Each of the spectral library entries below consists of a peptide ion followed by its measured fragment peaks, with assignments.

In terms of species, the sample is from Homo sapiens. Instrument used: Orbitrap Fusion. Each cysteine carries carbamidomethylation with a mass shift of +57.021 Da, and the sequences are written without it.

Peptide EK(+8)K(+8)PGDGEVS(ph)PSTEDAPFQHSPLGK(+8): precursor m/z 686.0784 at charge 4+
m=120.081 h=70 <imm F>
m=136.062 h=1000
m=136.076 h=68
m=137.117 h=589 <y1-H2O>
m=152.058 h=661
m=155.128 h=75 <y1>
m=161.060 h=58
m=167.082 h=60
m=192.078 h=131
m=204.125 h=93
m=212.150 h=247 <y2>
m=216.089 h=257
m=232.084 h=76
m=248.150 h=299 <b2-H2O>
m=312.052 h=148
m=323.695 h=71 <y6²⁺>
m=330.064 h=87
m=346.129 h=66 <internal TED>
m=359.029 h=73
m=384.262 h=122 <b3-H2O>
m=422.290 h=228 <y4>
m=431.092 h=95
m=456.177 h=91 <internal PGDGE>
m=461.261 h=63 <y8²⁺>
m=465.226 h=71
m=478.094 h=136
m=496.104 h=81
m=509.322 h=221 <y5>
m=509.788 h=313 <y9²⁺>
m=538.792 h=64
m=540.274 h=73 <y15³⁺>
m=545.306 h=453 <y10²⁺>
m=563.281 h=64
m=596.310 h=105
m=636.804 h=128
m=637.353 h=171
m=646.383 h=221 <y6>
m=650.109 h=85
m=652.584 h=84
m=652.833 h=87
m=653.348 h=72
m=657.089 h=132
m=657.341 h=130
m=657.835 h=90
m=667.344 h=81 <y12²⁺>
m=668.118 h=80
m=717.864 h=126 <y13²⁺>
m=748.037 h=120
m=757.420 h=66 <y7-NH3>
m=761.383 h=160 <y14²⁺>
m=768.868 h=94
m=774.443 h=78 <y7>
m=804.389 h=71
m=809.909 h=118 <y15²⁺>
m=810.400 h=68 <y15²⁺+i>
m=813.390 h=78 <b16-H3PO4²⁺>
m=839.431 h=116 <b8-H2O>
m=844.425 h=78 <y16-H3PO4²⁺>
m=857.446 h=94 <b8>
m=858.430 h=66
m=921.506 h=115 <y8>
m=929.442 h=79
m=1018.568 h=298 <y9>
m=1025.534 h=71 <b10-H3PO4>
Confidence in the match: 98%

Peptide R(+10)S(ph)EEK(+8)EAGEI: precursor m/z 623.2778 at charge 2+
m=120.095 h=45
m=129.066 h=50 <internal AG>
m=132.102 h=65 <y1>
m=136.061 h=301
m=137.116 h=46
m=152.057 h=59
m=159.076 h=58 <internal GE-CO>
m=187.071 h=182 <internal GE>
m=192.077 h=58
m=197.128 h=56
m=201.087 h=32 <internal EA>
m=201.126 h=38
m=216.088 h=158
m=243.134 h=186 <y2-H2O>
m=258.108 h=105 <internal EAG>
m=300.156 h=34 <y3-H2O>
m=334.115 h=57 <b2>
m=365.181 h=69 <b3-H3PO4>
m=371.186 h=123 <y4-H2O>
m=380.191 h=74 <b6-H3PO4²⁺>
m=389.202 h=34 <y4>
m=401.712 h=32
m=415.710 h=95 <b7-H3PO4²⁺>
m=420.174 h=72 <b6-H2O²⁺>
m=429.180 h=51 <b6²⁺>
m=444.220 h=59 <b8-H3PO4²⁺>
m=450.703 h=37
m=464.699 h=81 <b7²⁺>
m=485.738 h=45
m=492.068 h=41
m=493.212 h=50 <b8²⁺>
m=494.225 h=150 <b4-H3PO4>
m=494.744 h=158
m=499.736 h=96
m=508.238 h=32
m=508.742 h=292 <b9-H3PO4²⁺>
m=512.245 h=111
m=517.747 h=240
m=523.260 h=34
m=543.733 h=86
m=548.724 h=45 <b9-H2O²⁺>
m=551.286 h=69
m=557.730 h=134 <b9²⁺>
m=565.283 h=145
m=566.736 h=109
m=573.789 h=109
m=574.289 h=1000 <p-H3PO4²⁺>
m=583.294 h=148
m=592.201 h=143 <b4>
m=600.299 h=47
m=610.224 h=104
m=614.271 h=50 <p-H2O²⁺>
m=630.332 h=154 <b5-H3PO4>
m=728.309 h=69 <b5>
m=731.379 h=34
m=741.363 h=118
m=759.375 h=155 <b6-H3PO4>
m=802.414 h=36
m=830.411 h=126 <b7-H3PO4>
m=839.340 h=68 <b6-H2O>
m=887.433 h=121 <b8-H3PO4>
m=928.388 h=47 <b7>
m=1016.473 h=69 <b9-H3PO4>
m=1034.482 h=34
Confidence in the match: 99%

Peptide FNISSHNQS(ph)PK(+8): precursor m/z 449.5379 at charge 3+
m=120.081 h=1000 <imm F>
m=129.102 h=70
m=136.062 h=196
m=136.075 h=31
m=137.106 h=20
m=137.117 h=95 <y1-H2O>
m=141.102 h=23
m=152.057 h=108
m=155.118 h=40
m=165.103 h=22
m=173.470 h=20
m=175.087 h=25
m=175.120 h=30
m=183.114 h=38
m=185.128 h=65
m=198.680 h=21
m=200.140 h=166 <internal NI-CO>
m=206.139 h=26
m=209.107 h=23
m=217.098 h=117
m=224.149 h=29
m=225.100 h=33 <internal SH>
m=228.134 h=30 <internal NI>
m=234.169 h=36
m=240.134 h=24
m=245.093 h=68 <b2-NH3>
m=252.109 h=22
m=252.181 h=191 <y2>
m=262.120 h=106 <b2>
m=312.132 h=48 <internal SSH>
m=321.205 h=27 <y3-H3PO4>
m=330.180 h=20
m=332.199 h=44
m=343.020 h=30
m=350.686 h=106 <y6-H3PO4²⁺>
m=361.028 h=72
m=363.028 h=69
m=394.205 h=70 <y7-H3PO4²⁺>
m=399.677 h=24 <y6²⁺>
m=428.713 h=21
m=431.838 h=20
m=437.720 h=124 <y8-H3PO4²⁺>
m=443.200 h=57 <y7²⁺>
m=445.247 h=54
m=446.726 h=33
m=469.259 h=47
m=494.263 h=43 <y9-H3PO4²⁺>
m=536.227 h=25
m=542.771 h=84
m=543.262 h=35 <y9²⁺>
m=546.276 h=29
m=554.227 h=27
m=563.307 h=53 <y5-H3PO4>
m=605.252 h=21
m=606.227 h=21
m=615.259 h=25
m=623.265 h=40
m=661.294 h=32 <y5>
m=700.363 h=39 <y6-H3PO4>
m=787.401 h=49 <y7-H3PO4>
m=798.355 h=23 <y6>
m=874.434 h=100 <y8-H3PO4>
m=875.421 h=32
m=892.449 h=35
Confidence in the match: 99%

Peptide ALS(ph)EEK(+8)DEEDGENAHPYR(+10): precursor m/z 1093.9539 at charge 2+
m=136.051 h=21
m=136.061 h=280
m=137.116 h=41
m=152.056 h=164
m=161.059 h=61
m=173.471 h=69
m=185.126 h=86 <b2>
m=192.076 h=123
m=216.087 h=196
m=232.082 h=30
m=250.092 h=36
m=254.149 h=68 <b3-H3PO4>
m=290.054 h=30
m=305.053 h=28
m=312.048 h=108
m=328.761 h=23
m=330.059 h=50
m=383.191 h=41 <b4-H3PO4>
m=427.223 h=36 <y3-H2O>
m=444.244 h=31
m=445.243 h=476 <y3>
m=512.232 h=85 <b5-H3PO4>
m=582.300 h=89 <y4>
m=653.331 h=40 <y5>
m=763.369 h=71 <b7-H3PO4>
m=767.384 h=74 <y6>
m=780.338 h=37 <y13-H2O²⁺>
m=789.350 h=90 <y13²⁺>
m=853.867 h=41 <y14²⁺>
m=893.410 h=29
m=906.392 h=33
m=906.883 h=36
m=909.379 h=34 <y15-H2O²⁺>
m=918.388 h=68 <y15²⁺>
m=935.414 h=30 <y8-H2O>
m=944.394 h=56
m=952.900 h=186 <b17-H3PO4²⁺>
m=953.428 h=386 <y8>
m=954.446 h=70 <y8+i>
m=1026.946 h=37
m=1035.955 h=133
m=1044.460 h=77
m=1044.962 h=1000 <p-H3PO4²⁺>
m=1045.979 h=69
m=1068.475 h=78 <y9>
m=1069.444 h=39
m=1136.474 h=71 <b10-H3PO4>
m=1197.503 h=64 <y10>
m=1198.522 h=37 <y10+i>
m=1326.564 h=105 <y11>
m=1327.542 h=44
m=1441.573 h=109 <y12>
m=1577.666 h=38 <y13>
m=1644.697 h=57 <b15-H3PO4>
Confidence in the match: 99%